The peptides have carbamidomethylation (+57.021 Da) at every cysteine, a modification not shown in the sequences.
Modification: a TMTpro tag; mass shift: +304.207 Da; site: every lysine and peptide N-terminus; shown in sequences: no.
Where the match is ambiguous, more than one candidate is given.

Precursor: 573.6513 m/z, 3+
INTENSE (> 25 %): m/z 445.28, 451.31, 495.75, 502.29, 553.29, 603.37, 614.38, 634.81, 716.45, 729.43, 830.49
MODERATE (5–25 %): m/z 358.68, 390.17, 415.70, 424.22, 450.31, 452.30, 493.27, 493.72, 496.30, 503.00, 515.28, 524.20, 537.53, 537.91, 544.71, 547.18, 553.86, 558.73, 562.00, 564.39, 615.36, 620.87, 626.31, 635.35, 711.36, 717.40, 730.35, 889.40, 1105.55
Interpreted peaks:
y1: 451.31
y2: 614.38
y3: 729.43
y4: 889.40
y4^2: 445.28
y5^2: 502.29
y6^2: 558.73
b3: 603.37
b4: 716.45
b4^2: 358.68
b5: 830.49
b5^2: 415.70
b6^2: 495.75
b7: 1105.55
b7^2: 553.29
b8^2: 634.81
y3-H2O: 711.36
y5-H2O^2: 493.27
y1 iso1: 452.30
b4 iso1: 717.40
y3 iso1: 730.35
Candidates, best first: {"ANILNCDYK": "99%"}
Mods: only the fixed ones
Chemical formula: C63[13C]14H125N15[15N]4O22S
Theoretical neutral mass: 1717.9318 Da
Share of listed intensity explained: 74%
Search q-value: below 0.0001
Taxon: Streptomyces formicae

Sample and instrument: The biological source of the sample is Streptomyces formicae. Sample details: material: whole-cell biomass; medium: SFM agar; time: 5 days growth. The proteins had been digested by trypsin. Precursors were fragmented using CID; instrument: Orbitrap Eclipse. The fragment scans are low resolution (about ±0.5 m/z).